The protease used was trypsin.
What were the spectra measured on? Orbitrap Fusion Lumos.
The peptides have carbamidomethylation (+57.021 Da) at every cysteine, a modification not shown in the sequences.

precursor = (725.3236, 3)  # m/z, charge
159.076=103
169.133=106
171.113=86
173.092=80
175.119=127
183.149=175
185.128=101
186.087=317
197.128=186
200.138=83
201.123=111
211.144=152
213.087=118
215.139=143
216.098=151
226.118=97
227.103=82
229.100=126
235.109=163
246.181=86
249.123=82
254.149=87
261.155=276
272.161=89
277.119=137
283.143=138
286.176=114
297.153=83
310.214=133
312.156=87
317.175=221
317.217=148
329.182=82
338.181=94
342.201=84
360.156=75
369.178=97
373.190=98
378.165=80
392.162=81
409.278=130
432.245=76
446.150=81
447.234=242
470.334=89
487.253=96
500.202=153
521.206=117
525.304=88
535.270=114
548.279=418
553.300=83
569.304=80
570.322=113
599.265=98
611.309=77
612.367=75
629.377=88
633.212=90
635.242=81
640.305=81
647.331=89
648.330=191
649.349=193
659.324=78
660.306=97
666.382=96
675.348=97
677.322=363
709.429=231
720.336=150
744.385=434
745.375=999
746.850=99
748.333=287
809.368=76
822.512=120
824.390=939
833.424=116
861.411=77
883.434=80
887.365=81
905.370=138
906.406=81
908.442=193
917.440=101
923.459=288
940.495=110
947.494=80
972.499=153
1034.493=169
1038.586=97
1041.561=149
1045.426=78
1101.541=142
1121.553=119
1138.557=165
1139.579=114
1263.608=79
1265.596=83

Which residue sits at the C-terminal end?
Lysine (K).

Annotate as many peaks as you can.
261.155 y2 | 447.234 y3 | 548.279 y4 | 677.322 y5 | 824.390 y6 | 923.459 y7 | 1138.557 y9 | 159.076 b2 | 272.161 b3 | 329.182 b4 | 905.370 b9 | 660.306 y5-NH3 | 1034.493 y8-NH3 | 748.333 y12-H2O²⁺ | 254.149 b3-H2O | 887.365 b9-H2O | 360.156 internal FET-H2O | 373.190 internal ALGM | 378.165 internal FET | 446.150 internal SNDE

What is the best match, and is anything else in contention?
SALGMSNDEMSQVFETWNK [secure]

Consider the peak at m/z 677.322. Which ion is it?
It is y5 at m/z 677.322: the last 5 residues (ETWNK), charge 1+.

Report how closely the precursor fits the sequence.
Calculated m/z: 725.3225; error: +1.5 ppm.

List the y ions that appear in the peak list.
y2, y3, y4, y5, y6, y7 and y9.

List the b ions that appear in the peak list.
b2, b3, b4 and b9.